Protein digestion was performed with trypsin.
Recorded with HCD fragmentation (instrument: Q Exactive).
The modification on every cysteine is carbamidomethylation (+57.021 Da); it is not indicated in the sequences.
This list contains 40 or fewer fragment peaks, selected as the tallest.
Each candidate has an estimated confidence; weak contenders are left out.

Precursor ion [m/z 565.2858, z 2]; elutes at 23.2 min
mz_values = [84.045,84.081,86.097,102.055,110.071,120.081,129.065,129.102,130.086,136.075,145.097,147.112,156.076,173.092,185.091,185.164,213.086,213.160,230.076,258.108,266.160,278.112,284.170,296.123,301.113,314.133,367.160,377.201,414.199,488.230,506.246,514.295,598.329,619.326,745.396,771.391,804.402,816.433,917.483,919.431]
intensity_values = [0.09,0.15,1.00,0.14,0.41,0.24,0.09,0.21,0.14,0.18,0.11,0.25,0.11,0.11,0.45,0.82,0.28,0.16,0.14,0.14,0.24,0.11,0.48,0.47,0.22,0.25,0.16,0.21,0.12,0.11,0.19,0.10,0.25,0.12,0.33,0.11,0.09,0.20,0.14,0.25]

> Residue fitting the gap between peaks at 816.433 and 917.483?
Measured gap 101.050 versus residue mass 101.048: a match to threonine (T).

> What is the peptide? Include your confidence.
* DPTAFGSGIHK (firm)

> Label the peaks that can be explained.
84.081: Imm-K-NH3, 86.097: Imm-L/I, 110.071: Imm-H, 120.081: Imm-F, 129.102: y1-H2O+, 130.086: y1-NH3+, 145.097: int. TA-CO, 147.112: y1+, 173.092: int. TA, 185.091: a2+, 213.086: b2+, 266.160: y2-H2O+, 284.170: y2+, 296.123: b3-H2O+, 314.133: b3+, 367.160: b4-H2O+, 598.329: y6+, 745.396: y7+, 816.433: y8+, 917.483: y9+

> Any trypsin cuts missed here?
No.

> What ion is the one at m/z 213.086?
Ion b2+ is the peak at m/z 213.086: the first 2 residues (DP), charge 1+.

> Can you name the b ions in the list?
b2 and b3.

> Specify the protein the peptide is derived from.
Hyaluronan and proteoglycan link protein 1 (HAPLN1, P10915), residues 66 to 76.